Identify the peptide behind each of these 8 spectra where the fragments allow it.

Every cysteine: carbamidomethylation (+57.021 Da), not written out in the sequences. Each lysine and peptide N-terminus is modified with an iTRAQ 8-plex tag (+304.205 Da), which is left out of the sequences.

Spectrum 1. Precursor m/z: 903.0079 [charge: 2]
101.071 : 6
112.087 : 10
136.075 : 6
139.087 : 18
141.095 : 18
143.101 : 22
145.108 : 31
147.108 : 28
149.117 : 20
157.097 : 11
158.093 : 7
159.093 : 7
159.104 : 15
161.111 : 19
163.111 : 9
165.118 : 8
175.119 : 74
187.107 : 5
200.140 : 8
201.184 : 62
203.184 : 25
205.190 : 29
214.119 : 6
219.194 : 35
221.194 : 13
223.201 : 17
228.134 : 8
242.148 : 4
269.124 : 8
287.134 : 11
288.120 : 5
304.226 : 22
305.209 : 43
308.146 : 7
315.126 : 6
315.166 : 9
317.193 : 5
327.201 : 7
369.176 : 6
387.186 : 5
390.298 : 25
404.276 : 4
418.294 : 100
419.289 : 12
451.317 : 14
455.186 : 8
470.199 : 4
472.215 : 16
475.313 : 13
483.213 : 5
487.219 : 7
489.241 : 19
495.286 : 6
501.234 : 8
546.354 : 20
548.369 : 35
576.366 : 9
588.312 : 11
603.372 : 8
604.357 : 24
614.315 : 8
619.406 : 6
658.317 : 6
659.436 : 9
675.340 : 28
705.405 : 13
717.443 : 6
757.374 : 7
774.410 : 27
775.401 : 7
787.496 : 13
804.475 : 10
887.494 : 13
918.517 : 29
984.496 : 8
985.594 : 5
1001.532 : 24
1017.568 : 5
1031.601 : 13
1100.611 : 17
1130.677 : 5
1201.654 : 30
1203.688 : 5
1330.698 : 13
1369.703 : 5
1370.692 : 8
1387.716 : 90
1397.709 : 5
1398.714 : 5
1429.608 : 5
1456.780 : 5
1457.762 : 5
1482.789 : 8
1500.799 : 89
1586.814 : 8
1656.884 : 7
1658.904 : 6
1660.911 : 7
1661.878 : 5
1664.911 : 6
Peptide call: IGETVNIVSVGQER (confident, 99%)
Interpreted peaks: 418.29 (b1); 1387.72 (y13); 175.12 (y1); 1201.65 (y11); 918.52 (b6); 675.34 (y6); 774.41 (y7); 390.30 (a1); 604.36 (b3); 1001.53 (y9); 489.24 (y4); 1100.61 (y10); 472.22 (y4-NH3); 887.49 (y8); 475.31 (b2); 1031.60 (b7); 705.41 (b4); 1330.70 (y12); 157.10 (internal-VG); 287.13 (y2-NH3); 588.31 (y5); 804.48 (b5); 112.09 (imm R-NH3); 315.17 (internal-TVN); 576.37 (a3); 228.13 (internal-NI); 1370.69 (y13-NH3); 200.14 (internal-NI-CO); 158.09 (y1-NH3); 327.20 (internal-VNI); 757.37 (y7-NH3); 101.07 (imm Q); 658.32 (y6-NH3); 214.12 (internal-VN); 187.11 (internal-VS); 1369.70 (y13-H2O); 288.12 (internal-GET); 1130.68 (b8); 387.19 (internal-GETV)

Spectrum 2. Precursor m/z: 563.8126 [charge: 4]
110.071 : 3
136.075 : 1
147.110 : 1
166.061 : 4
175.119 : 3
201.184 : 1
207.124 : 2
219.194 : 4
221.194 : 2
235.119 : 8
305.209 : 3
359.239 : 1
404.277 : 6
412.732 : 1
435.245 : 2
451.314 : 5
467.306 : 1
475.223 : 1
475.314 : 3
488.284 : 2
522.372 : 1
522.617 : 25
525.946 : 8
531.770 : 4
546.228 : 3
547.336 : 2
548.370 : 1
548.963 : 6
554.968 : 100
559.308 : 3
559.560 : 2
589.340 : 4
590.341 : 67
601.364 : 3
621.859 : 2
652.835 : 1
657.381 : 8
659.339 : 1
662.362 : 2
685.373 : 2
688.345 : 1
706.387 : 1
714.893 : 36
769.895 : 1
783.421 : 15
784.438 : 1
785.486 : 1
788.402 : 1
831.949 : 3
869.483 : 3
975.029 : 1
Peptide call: VADPHDAARTEALIEALR (confident, 99%)
Interpreted peaks: 554.97 (y15³⁺); 590.34 (b3); 714.89 (y13²⁺); 522.62 (y14³⁺); 783.42 (y14²⁺); 657.38 (y12²⁺); 235.12 (internal-PH); 404.28 (b1); 831.95 (y15²⁺); 475.31 (b2); 601.36 (y5); 110.07 (imm H); 175.12 (y1); 559.31 (p-H2O⁴⁺); 488.28 (y4); 207.12 (internal-PH-CO); 559.56 (p-NH3⁴⁺); 621.86 (y11²⁺); 785.49 (y7); 412.73 (b5²⁺); 769.90 (b12²⁺); 359.24 (y3); 706.39 (y13-NH3²⁺)

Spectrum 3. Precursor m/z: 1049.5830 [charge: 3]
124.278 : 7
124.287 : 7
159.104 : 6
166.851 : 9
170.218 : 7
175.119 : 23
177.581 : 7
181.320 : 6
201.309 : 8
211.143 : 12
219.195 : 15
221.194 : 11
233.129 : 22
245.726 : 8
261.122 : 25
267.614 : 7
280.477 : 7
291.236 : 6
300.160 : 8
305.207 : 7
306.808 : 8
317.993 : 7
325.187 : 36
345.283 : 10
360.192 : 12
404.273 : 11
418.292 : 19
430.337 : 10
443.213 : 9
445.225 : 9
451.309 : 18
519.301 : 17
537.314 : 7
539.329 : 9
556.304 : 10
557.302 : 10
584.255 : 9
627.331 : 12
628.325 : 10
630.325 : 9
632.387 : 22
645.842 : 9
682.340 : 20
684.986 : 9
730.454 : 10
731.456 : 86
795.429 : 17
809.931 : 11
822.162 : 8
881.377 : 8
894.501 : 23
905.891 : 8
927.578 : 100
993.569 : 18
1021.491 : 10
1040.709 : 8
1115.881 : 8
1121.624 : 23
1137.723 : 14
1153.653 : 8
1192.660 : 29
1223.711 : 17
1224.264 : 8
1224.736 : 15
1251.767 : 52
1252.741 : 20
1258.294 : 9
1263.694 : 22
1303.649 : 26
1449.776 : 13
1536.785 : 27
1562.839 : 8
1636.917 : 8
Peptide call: VDLVPVPLNPYVSDAAAQVVLSSSVFR (confident, 99%)
Interpreted peaks: 927.58 (b6); 731.46 (b4); 1251.77 (b9); 325.19 (internal-PLN); 1192.66 (y11); 1536.79 (y15); 261.12 (internal-PY); 1121.62 (y10); 175.12 (y1); 894.50 (y8); 1263.69 (y12); 233.13 (internal-PY-CO); 632.39 (b3); 682.34 (y6); 993.57 (y9); 519.30 (b2); 795.43 (y7); 1137.72 (b8); 1449.78 (y14); 211.14 (internal-PL); 360.19 (internal-PYV); 404.27 (b1); 809.93 (y16-NH3²⁺)

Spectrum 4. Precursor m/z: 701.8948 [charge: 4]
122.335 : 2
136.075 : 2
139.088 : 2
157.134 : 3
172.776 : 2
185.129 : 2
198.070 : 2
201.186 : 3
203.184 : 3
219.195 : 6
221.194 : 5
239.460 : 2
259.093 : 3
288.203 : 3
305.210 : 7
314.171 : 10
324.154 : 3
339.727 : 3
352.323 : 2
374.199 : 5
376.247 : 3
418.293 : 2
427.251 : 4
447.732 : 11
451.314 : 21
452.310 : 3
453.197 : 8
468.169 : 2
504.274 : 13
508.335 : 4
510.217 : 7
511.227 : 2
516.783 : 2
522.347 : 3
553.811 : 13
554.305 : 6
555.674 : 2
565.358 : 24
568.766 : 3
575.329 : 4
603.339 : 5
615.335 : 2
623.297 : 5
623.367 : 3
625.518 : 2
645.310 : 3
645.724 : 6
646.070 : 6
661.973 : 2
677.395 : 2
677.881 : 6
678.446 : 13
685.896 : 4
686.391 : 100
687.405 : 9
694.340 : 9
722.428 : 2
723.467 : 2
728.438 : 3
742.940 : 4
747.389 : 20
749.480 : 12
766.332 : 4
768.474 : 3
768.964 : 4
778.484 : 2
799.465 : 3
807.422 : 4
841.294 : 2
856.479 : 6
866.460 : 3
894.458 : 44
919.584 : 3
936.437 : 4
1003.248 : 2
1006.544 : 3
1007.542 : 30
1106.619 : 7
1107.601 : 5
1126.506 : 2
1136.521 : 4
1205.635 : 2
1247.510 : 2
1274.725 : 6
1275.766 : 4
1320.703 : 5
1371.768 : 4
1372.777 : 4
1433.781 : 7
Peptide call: AAGADGFIVVDLPPEEGIALNK (confident, 99%)
Interpreted peaks: 686.39 (y10²⁺); 894.46 (b7); 1007.54 (b8); 565.36 (y2); 451.31 (y1); 747.39 (b6); 678.45 (y3); 749.48 (y4); 314.17 (internal-VVD); 453.20 (internal-PPEE); 1106.62 (b9); 1433.78 (b12); 510.22 (internal-PPEEG); 305.21 (whole tag); 677.88 (y10-NH3²⁺); 1274.73 (y9); 1320.70 (b11); 623.30 (internal-PPEEGI); 742.94 (y11²⁺); 1372.78 (y10 13C); 1371.77 (y10); 427.25 (internal-IVVD); 324.15 (internal-PPE); 339.73 (y3²⁺); 259.09 (internal-EE); 866.46 (a7); 157.13 (internal-IA-CO); 919.58 (y6); 376.25 (b1); 185.13 (internal-IA); 677.40 (y10-H2O²⁺)

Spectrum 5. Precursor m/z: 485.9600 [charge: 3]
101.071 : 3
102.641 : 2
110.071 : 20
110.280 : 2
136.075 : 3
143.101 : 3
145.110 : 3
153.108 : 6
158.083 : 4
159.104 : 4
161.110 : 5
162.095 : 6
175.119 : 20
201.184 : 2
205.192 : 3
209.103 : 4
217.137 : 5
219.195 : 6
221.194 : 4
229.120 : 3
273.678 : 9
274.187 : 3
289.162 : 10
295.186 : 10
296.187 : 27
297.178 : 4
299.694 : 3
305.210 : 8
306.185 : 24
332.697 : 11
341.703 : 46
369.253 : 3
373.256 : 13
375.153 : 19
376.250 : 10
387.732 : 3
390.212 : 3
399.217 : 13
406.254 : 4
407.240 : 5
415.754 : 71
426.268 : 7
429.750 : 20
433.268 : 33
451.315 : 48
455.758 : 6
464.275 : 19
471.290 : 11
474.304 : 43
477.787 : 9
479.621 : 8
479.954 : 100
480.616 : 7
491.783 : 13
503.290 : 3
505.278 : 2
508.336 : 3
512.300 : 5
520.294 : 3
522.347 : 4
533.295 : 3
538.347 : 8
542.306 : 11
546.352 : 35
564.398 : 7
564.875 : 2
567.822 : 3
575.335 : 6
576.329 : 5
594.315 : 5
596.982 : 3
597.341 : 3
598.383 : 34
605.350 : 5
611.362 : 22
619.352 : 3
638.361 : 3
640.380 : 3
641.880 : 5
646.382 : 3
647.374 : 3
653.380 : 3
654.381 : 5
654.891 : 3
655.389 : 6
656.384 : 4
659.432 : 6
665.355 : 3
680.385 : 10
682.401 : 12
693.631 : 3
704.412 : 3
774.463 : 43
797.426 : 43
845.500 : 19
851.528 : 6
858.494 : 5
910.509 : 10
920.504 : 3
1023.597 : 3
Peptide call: QLLDAHTVVR (confident, 99%)
Interpreted peaks: 479.95 (p-H2O³⁺); 341.70 (y6²⁺); 774.46 (b4); 474.30 (y4); 797.43 (y7); 546.35 (b2); 433.27 (b1); 306.19 (y5²⁺); 611.36 (y5); 175.12 (y1); 110.07 (imm H); 845.50 (b5); 491.78 (b6²⁺); 373.26 (y3); 399.22 (y7²⁺); 682.40 (y6); 332.70 (y6-H2O²⁺); 542.31 (b7²⁺); 910.51 (y8); 305.21 (whole tag); 659.43 (b3); 455.76 (y8²⁺); 512.30 (y9²⁺); 209.10 (internal-AH); 297.18 (y5-H2O²⁺); 101.07 (imm Q); 1023.60 (y9); 390.21 (y7-H2O²⁺); 503.29 (y9-H2O²⁺); 229.12 (internal-LD); 274.19 (y2)

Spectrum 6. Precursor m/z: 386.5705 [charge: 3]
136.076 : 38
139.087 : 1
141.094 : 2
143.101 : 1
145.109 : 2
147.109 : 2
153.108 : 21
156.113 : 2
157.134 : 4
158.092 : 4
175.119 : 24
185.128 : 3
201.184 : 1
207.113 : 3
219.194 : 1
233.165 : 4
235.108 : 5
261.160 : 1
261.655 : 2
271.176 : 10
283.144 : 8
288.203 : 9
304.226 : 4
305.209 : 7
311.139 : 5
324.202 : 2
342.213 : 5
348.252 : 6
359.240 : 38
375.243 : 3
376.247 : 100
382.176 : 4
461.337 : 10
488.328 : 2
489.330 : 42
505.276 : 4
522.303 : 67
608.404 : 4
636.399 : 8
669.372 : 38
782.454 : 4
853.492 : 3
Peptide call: ALFYALR (confident, 99%)
Interpreted peaks: 376.25 (b1); 522.30 (y4); 489.33 (b2); 669.37 (y5); 359.24 (y3); 136.08 (imm Y); 175.12 (y1); 271.18 (y2-NH3); 461.34 (a2); 288.20 (y2); 283.14 (internal-FY-CO); 636.40 (b3); 348.25 (a1); 235.11 (internal-YA); 342.21 (y3-NH3); 311.14 (internal-FY); 158.09 (y1-NH3); 233.17 (internal-LF-CO); 782.45 (y6); 157.13 (internal-AL-CO); 608.40 (a3); 382.18 (internal-FYA); 505.28 (y4-NH3); 185.13 (internal-AL); 207.11 (internal-YA-CO); 261.66 (y4²⁺); 261.16 (internal-LF)

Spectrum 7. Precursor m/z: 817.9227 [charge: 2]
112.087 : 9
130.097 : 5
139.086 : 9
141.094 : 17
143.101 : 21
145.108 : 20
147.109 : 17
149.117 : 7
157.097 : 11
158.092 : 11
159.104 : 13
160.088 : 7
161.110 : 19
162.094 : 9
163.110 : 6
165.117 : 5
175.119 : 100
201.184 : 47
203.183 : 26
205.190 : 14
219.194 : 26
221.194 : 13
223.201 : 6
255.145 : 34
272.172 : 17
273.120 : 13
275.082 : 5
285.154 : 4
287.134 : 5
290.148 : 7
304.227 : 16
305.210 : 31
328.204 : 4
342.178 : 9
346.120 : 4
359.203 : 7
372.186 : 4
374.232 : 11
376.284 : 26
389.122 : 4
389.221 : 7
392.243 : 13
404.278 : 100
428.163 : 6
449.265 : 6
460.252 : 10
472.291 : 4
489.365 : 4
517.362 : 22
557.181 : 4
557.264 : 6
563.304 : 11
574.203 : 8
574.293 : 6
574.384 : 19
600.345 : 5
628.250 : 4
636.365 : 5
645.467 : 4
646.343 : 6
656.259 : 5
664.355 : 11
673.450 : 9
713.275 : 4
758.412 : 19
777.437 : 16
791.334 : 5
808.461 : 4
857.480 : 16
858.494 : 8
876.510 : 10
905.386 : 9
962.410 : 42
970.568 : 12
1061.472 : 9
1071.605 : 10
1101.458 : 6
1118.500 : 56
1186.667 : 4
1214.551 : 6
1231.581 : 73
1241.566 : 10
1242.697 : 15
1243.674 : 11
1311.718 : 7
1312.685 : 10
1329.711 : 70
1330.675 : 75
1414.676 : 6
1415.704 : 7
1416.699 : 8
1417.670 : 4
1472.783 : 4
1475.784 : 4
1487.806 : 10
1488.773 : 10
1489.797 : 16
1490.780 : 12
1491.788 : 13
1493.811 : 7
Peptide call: VIGVGGGGCNAVDR (possible, 45%) / VLGVGGGGCNAVDR (possible, 45%)
Leucine and isoleucine cannot be told apart here.
Interpreted peaks (first sequence): 404.28 (b1); 175.12 (y1); 1231.58 (y13); 1118.50 (y12); 962.41 (y10); 305.21 (whole tag); 376.28 (a1); 517.36 (b2); 574.38 (b3); 273.12 (y2-NH3); 158.09 (y1-NH3); 460.25 (y4); 112.09 (imm R-NH3); 1061.47 (y11); 673.45 (b4); 905.39 (y9); 389.22 (y3); 290.15 (y2); 1214.55 (y13-NH3); 557.26 (y5-NH3); 1101.46 (y12-NH3); 574.29 (y5); 275.08 (internal-GGC); 791.33 (y7); 372.19 (y3-NH3); 489.37 (a2); 389.12 (internal-GGCN); 285.15 (internal-NAV)

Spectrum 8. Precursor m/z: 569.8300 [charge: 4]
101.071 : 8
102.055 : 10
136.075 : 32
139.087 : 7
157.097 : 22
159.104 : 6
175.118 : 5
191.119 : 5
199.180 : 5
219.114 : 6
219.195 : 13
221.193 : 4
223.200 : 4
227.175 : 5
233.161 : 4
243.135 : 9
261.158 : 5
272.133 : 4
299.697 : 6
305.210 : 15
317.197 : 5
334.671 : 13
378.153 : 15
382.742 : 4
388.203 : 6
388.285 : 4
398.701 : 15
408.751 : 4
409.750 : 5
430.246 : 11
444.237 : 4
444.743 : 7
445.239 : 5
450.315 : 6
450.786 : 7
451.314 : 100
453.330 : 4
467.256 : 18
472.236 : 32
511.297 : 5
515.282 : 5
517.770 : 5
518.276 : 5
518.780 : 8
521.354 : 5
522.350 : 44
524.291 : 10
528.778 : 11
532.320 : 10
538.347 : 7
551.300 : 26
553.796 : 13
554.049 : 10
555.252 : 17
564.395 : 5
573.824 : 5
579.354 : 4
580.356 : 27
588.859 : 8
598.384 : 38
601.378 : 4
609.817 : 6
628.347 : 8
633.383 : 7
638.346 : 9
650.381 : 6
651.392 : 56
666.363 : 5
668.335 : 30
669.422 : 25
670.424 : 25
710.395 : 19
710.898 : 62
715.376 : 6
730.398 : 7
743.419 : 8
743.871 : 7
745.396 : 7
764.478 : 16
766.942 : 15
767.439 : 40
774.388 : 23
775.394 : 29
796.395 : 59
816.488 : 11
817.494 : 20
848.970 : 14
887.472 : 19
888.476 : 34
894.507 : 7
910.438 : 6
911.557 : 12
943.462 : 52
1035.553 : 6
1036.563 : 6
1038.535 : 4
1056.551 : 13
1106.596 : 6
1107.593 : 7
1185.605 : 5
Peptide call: KYYLEDLYEK (confident, 99%)
Interpreted peaks: 451.31 (y1); 710.90 (b6²⁺); 767.44 (b7²⁺); 136.08 (imm Y); 580.36 (y2); 305.21 (whole tag); 848.97 (b8²⁺); 102.06 (imm E); 532.32 (b3²⁺); 588.86 (b4²⁺); 743.42 (y3); 450.79 (b2²⁺)

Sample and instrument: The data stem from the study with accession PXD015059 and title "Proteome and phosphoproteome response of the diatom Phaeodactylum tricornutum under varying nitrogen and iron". The analysed material came from Phaeodactylum tricornutum. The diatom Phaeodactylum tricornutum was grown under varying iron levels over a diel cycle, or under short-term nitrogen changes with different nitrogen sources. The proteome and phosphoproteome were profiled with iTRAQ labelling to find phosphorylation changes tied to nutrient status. Proteins were proteolysed with trypsin. Spectra were acquired on LTQ Orbitrap Velos.